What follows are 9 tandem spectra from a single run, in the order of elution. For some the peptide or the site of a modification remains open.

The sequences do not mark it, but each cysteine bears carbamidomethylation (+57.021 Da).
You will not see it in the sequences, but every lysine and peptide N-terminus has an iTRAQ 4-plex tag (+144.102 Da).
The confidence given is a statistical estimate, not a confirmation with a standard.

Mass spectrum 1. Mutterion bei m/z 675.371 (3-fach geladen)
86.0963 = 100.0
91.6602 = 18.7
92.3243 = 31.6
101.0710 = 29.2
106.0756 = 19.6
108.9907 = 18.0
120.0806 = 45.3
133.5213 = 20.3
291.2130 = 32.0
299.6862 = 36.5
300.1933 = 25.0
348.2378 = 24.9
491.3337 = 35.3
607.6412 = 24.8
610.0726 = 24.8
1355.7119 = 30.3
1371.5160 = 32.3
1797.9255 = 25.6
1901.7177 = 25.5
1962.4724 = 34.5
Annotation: -
Suggested sequence: no reliable match

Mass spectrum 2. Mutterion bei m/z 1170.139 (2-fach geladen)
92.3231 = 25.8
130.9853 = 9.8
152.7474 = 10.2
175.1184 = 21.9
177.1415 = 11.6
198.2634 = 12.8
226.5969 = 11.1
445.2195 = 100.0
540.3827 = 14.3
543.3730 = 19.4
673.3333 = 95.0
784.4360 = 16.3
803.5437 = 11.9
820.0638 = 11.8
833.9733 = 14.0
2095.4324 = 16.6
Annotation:
ion	m/z
y1 +R	175.1184
y4 +VLR	543.3730
y14^2	784.4360
y15^2 +V	833.9733
b3 +AND	445.2195
b5 +ID	673.3333
Suggested sequence: ANDIDVPAALIDSEIDVLRR [90%]

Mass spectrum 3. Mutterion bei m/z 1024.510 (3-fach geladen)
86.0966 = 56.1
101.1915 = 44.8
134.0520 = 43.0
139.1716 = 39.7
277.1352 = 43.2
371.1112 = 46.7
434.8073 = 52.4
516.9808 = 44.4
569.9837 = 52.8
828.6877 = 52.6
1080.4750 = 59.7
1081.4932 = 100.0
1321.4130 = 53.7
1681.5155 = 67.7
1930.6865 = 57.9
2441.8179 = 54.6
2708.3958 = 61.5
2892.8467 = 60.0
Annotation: -
Suggested sequence: unknown

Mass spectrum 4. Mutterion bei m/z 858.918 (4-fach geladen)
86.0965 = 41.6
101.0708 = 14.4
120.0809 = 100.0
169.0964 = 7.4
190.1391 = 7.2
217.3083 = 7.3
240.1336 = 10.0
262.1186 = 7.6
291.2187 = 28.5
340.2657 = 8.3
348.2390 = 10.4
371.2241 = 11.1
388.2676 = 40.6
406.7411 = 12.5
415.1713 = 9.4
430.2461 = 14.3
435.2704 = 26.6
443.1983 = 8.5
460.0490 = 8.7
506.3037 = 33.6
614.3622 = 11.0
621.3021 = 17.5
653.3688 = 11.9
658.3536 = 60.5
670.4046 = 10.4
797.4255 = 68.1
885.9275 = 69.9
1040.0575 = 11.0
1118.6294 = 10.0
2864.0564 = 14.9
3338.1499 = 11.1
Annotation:
ion	m/z
y1 +K	291.2187
y2 +G	348.2390
y3 +S	435.2704
y4 +A	506.3037
y5 +F	653.3688
y7 +GS	797.4255
b3 +VAD	430.2461
b5 +LD	658.3536
b10^2	621.3021
b15^2	885.9275
internal-FN	262.1186
L/I immonium	86.0965
Q immonium	101.0708
F immonium	120.0809
Suggested sequence: VADLDPSFHDLTEADFQETFNVGSFASGK [90%]

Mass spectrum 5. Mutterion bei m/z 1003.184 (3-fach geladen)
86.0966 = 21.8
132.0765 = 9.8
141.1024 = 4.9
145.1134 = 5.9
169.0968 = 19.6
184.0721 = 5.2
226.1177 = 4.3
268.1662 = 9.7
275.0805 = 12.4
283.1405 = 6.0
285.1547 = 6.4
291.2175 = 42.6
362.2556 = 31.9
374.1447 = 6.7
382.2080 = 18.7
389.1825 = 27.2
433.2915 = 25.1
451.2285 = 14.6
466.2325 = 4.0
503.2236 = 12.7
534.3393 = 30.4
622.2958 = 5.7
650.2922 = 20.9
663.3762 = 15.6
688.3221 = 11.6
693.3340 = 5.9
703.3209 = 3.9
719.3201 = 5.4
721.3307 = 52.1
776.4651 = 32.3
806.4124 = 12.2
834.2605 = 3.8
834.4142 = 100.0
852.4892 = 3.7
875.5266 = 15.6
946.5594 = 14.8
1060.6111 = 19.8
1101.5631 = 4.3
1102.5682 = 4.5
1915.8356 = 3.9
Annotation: -
Suggested sequence: not identified

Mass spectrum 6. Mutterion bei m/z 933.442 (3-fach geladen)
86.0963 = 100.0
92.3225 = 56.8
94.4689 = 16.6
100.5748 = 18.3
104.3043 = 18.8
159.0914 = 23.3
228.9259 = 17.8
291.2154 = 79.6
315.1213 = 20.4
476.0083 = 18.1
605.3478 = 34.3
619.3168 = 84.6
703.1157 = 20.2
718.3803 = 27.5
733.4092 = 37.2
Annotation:
ion	m/z
y1 +K	291.2154
y3 +WQ	605.3478
y5 +GA	733.4092
b4	619.3168
b5 +V	718.3803
L/I immonium	86.0963
W immonium	159.0914
Suggested sequence: DYPVVSIEDPFDQDDWGAWQK [90%]

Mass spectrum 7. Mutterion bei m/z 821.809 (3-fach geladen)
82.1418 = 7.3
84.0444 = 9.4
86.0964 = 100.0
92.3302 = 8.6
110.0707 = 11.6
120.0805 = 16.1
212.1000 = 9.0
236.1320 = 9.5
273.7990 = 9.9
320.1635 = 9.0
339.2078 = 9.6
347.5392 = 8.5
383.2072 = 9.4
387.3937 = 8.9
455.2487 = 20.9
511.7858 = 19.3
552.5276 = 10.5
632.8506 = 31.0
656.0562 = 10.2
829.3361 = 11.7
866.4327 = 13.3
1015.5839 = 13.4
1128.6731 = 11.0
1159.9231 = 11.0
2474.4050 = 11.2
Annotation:
ion	m/z
y9	1015.5839
y10 +I	1128.6731
b5^2	455.2487
b6^2 +I	511.7858
b8^2 +LE	632.8506
E-H2O immonium	84.0444
L/I immonium	86.0964
F immonium	120.0805
Suggested sequence: KFESEILEAISQNSVVIIR [90%]

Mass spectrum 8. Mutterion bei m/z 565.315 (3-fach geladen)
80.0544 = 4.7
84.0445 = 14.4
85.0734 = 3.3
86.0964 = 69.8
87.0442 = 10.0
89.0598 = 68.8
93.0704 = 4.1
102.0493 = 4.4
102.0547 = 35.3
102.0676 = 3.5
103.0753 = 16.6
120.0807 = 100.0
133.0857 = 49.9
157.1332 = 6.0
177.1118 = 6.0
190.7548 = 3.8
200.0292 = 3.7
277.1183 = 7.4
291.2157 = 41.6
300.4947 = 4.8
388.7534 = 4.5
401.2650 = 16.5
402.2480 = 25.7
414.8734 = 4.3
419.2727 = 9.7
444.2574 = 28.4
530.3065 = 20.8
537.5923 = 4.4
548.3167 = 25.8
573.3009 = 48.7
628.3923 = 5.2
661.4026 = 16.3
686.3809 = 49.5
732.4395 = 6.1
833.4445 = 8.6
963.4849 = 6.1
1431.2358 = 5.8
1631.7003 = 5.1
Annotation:
ion	m/z
y1 +K	291.2157
y2 +Q	419.2727
y3 +E	548.3167
y4 +I	661.4026
y5 +A	732.4395
b3 +ALD	444.2574
b4 +E	573.3009
b5 +L	686.3809
b6 +F	833.4445
y2-H2O	401.2650
y2-NH3	402.2480
y3-H2O	530.3065
internal-FE	277.1183
E-H2O immonium	84.0445
L/I immonium	86.0964
E immonium	102.0547
F immonium	120.0807
Suggested sequence: ALDELFEAIEQK [99%]

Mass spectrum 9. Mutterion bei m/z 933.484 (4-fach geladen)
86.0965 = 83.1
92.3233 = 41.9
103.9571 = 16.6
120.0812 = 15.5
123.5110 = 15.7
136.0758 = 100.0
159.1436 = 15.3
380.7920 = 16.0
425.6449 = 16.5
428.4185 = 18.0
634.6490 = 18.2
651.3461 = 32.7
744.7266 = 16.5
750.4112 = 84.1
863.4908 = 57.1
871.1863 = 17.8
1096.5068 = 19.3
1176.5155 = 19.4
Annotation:
ion	m/z
y10	1176.5155
b4	651.3461
b5 +V	750.4112
b6 +L	863.4908
L/I immonium	86.0965
F immonium	120.0812
Y immonium	136.0758
Suggested sequence: TLYEVLYATPEVSKFPVSELAEDQLNDESR [60%] / none of these [40%]

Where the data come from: Bacterial cell lysates digested with trypsin, with phosphopeptide analysis; LC-MS/MS on Q Exactive and TripleTOF 5600 instruments. Sample details: organism: Helicobacter pylori. The digesting enzyme was trypsin.